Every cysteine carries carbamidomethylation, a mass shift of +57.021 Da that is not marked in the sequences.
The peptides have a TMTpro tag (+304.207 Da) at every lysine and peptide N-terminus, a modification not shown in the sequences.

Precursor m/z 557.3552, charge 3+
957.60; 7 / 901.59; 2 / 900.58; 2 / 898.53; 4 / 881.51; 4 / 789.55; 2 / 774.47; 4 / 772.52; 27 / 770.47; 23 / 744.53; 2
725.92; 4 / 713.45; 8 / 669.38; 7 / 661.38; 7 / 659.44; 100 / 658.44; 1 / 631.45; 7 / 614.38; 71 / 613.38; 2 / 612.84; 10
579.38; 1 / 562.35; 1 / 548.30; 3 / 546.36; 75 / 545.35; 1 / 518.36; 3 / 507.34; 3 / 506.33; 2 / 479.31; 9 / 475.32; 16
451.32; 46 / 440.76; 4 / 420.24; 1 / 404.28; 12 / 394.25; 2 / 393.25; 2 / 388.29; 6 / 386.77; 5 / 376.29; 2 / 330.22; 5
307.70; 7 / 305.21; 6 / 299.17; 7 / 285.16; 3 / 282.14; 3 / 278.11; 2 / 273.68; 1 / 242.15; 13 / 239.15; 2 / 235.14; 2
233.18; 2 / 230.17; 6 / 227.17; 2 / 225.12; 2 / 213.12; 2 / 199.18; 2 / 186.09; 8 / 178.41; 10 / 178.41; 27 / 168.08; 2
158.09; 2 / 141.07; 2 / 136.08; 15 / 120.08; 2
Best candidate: VAAILQGVYK
Chance of being right: 99%
Could also be: -
Calculated mass: 1669.0424 Da
Precursor error: +0.8 ppm
Explained intensity: 76%
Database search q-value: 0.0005
Species: Homo sapiens
Annotation: 451.32 is y1, 614.38 is y2, 307.70 is y2(2+), 713.45 is y3, 770.47 is y4, 898.53 is y5, 404.28 is b1, 475.32 is b2, 546.36 is b3, 659.44 is b4, 772.52 is b5, 900.58 is b6, 957.60 is b7, 881.51 is y5-17, 376.29 is a1, 518.36 is a3, 631.45 is a4, 744.53 is a5, 158.09 is internal-QG-28, 186.09 is internal-QG, 199.18 is internal-IL-28, 227.17 is internal-IL, 242.15 is internal-LQ, 285.16 is internal-QGV, 299.17 is internal-LQG, 136.08 is imm(Y), 305.21 is tag ion, 901.59 is b6 M+1

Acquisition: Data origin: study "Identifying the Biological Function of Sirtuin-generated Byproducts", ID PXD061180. organism=Homo sapiens. enzyme=trypsin. Spectra were acquired by HCD fragmentation; the instrument was Orbitrap Fusion Lumos.